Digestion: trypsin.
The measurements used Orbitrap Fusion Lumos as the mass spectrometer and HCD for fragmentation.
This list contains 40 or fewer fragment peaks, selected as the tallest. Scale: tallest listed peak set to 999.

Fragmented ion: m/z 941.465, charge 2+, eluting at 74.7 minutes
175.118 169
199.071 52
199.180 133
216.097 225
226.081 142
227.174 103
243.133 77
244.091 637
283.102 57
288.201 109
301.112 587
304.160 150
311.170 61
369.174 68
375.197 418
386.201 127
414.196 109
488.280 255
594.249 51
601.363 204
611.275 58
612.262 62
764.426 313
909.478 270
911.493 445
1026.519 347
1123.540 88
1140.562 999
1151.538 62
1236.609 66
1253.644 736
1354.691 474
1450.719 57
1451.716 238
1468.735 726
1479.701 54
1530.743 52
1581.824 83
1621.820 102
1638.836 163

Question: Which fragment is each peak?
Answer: y1 at 175.118; y2 at 304.160; y3 at 375.197; y4 at 488.280; y5 at 601.363; y6 at 764.426; y7 at 911.493; y8 at 1026.519; y9 at 1140.562; y10 at 1253.644; y11 at 1354.691; y12 at 1468.735; y13 at 1581.824; y14 at 1638.836; b2 at 244.091; b3 at 301.112; b4 at 414.196; y9-NH3 at 1123.540; y10-NH3 at 1236.609; y12-H2O at 1450.719; y12-NH3 at 1451.716; y14-NH3 at 1621.820; b2-H2O at 226.081; b3-H2O at 283.102; b6-H2O at 611.275; b6-NH3 at 612.262; a2 at 216.097; a4 at 386.201; LL-CO internal at 199.180; LL internal at 227.174

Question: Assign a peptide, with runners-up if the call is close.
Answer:
* NEGLNTLNDFYLLAER (0.99)

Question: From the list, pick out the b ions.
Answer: b2, b3 and b4.